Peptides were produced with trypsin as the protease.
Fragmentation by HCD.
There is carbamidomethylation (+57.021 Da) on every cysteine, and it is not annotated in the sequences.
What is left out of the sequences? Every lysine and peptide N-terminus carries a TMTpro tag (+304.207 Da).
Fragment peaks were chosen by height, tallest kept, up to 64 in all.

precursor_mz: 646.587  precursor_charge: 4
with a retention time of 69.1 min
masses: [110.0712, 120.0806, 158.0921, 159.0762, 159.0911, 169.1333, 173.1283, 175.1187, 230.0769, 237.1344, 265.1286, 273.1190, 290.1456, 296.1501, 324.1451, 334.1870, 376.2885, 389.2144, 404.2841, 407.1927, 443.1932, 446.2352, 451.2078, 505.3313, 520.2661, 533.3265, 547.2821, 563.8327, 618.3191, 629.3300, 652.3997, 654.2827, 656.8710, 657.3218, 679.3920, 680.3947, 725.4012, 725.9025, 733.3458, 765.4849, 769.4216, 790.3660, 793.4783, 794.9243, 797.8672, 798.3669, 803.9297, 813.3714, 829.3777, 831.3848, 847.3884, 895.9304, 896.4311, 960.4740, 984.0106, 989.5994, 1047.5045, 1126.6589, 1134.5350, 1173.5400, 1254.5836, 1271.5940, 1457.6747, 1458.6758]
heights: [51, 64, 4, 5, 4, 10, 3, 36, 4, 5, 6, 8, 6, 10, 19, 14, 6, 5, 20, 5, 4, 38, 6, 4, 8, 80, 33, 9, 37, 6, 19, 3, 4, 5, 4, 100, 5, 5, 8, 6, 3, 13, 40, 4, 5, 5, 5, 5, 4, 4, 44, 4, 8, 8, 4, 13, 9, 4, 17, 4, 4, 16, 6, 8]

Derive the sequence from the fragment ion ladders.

For precursor m/z 646.587 and charge 4+: neutral mass 2582.319 Da.

y ladder, read from the C-terminal end, beginning with water plus a proton (19.018):
y1 175.1187: +156.1009 = R
y2 290.1456: +115.0269 = D
y3 389.2144: +99.0688 = V
y4 446.2352: +57.0208 = G
y5 547.2821: +101.0469 = T
y6 618.3191: +71.0370 = A
y7 733.3458: +115.0267 = D
y8 790.3660: +57.0202 = G
y9 847.3884: +57.0224 = G
y10 960.4740: +113.0856 = L/I
y11 1047.5045: +87.0305 = S
y12 1134.5350: +87.0305 = S
y13 1271.5940: +137.0590 = H
y14 1457.6747: +186.0807 = W
What is left from the last y ion to MH+: 1125.65 = an unresolved gap

The b series goes from the N-terminus, and its starting value is a proton (1.007):
b1 404.2841: +403.2768 = V with the terminal +304.21
b2 533.3265: +129.0424 = E
b3 680.3947: +147.0682 = F
b4 793.4783: +113.0836 = L/I
b6 989.5994: +196.1211 = a gap consistent with P + V
b7 1126.6589: +137.0595 = H

These singly charged ions give only part of the sequence: VEFL[gap 196.1211]HWHSSLGGDATGVDR. Read L as L or I.

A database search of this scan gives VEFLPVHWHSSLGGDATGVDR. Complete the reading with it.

- PV: calculated 196.121, observed 196.1211
Whole peptide: calculated 2582.320 Da, measured 2582.319.

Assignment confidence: 0.99
Assigned peaks:
680.3947	b3
533.3265	b2
120.0806	immonium F
110.0712	immonium H
847.3884	y9
793.4783	b4
446.2352	y4
618.3191	y6
175.1187	y1
547.2821	y5
404.2841	b1
324.1451	HW internal
652.3997	a3
1134.5350	y12
1271.5940	y13
334.1870	PVH internal
790.3660	y8
989.5994	b6
296.1501	HW-CO internal
563.8327	b7²⁺
1047.5045	y11
273.1190	y2-NH3
733.3458	y7
520.2661	PVHW internal
1458.6758	y14 M+1
896.4311	y17²⁺ M+1
960.4740	y10
290.1456	y2
765.4849	a4
1457.6747	y14
376.2885	a1
725.9025	b9²⁺ M+1
798.3669	y15²⁺ M+1
389.2144	y3
725.4012	b9²⁺
797.8672	y15²⁺
657.3218	PVHWH internal
159.0762	TG internal
237.1344	VH internal
895.9304	y17²⁺
158.0921	y1-NH3
1126.6589	b7
829.3777	y9-H2O
505.3313	a2
230.0769	GGD internal
159.0911	immonium W
656.8710	b8²⁺